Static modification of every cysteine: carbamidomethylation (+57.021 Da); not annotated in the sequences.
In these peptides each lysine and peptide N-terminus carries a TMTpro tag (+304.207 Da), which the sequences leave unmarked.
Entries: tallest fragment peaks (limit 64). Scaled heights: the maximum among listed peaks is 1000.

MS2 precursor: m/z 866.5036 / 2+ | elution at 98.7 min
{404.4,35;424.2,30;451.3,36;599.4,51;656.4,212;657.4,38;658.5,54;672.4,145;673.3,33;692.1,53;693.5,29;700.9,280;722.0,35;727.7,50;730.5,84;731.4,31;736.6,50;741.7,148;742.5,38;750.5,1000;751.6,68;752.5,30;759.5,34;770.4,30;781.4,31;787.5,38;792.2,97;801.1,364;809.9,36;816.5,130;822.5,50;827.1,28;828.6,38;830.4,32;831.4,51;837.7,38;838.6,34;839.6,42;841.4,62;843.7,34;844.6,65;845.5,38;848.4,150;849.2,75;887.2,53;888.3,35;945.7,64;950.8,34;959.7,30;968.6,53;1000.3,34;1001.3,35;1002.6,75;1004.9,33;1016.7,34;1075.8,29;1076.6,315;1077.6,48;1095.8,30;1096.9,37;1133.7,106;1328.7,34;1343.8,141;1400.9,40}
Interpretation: VLNVNTMGPIGVTL, near certain
Mods: only the fixed ones
Formula: C71[13C]7H135N17[15N]2O22S
Calculated monoisotopic mass: 1730.9925 Da
Precursor error: +0.1 ppm
Intensity explained: 29%
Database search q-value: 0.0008
Measured neutral mass: 1730.993 Da
Residues whose order the peaks leave open: L2-V4, P9-I10, V12-L14
Peak assignments: 599.4 [y6]; 656.4 [y7]; 787.5 [y8]; 1002.6 [y10]; 1328.7 [y13]; 404.4 [b1]; 730.5 [b4]; 844.6 [b5]; 945.7 [b6]; 1076.6 [b7]; 1133.7 [b8]; 1343.8 [b10]; 1400.9 [b11]; 816.5 [a5]; 657.4 [y7 13C]; 731.4 [b4 13C]; 845.5 [b5 13C]; 1077.6 [b7 13C]

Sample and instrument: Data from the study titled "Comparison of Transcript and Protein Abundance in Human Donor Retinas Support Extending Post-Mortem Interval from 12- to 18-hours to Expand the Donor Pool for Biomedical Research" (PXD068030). Sample: Homo sapiens. Recorded for this sample: material: retina (macular punch inferior to fovea); mixed in multiplex: post-mortem interval 12 h and 18 h, 7 donors; fraction: high pH fraction 30% acetonitrile. The peptides result from digestion with trypsin. Fragmentation by CID; spectra measured on Orbitrap Eclipse. Expect fragment mass errors of up to 0.5 m/z.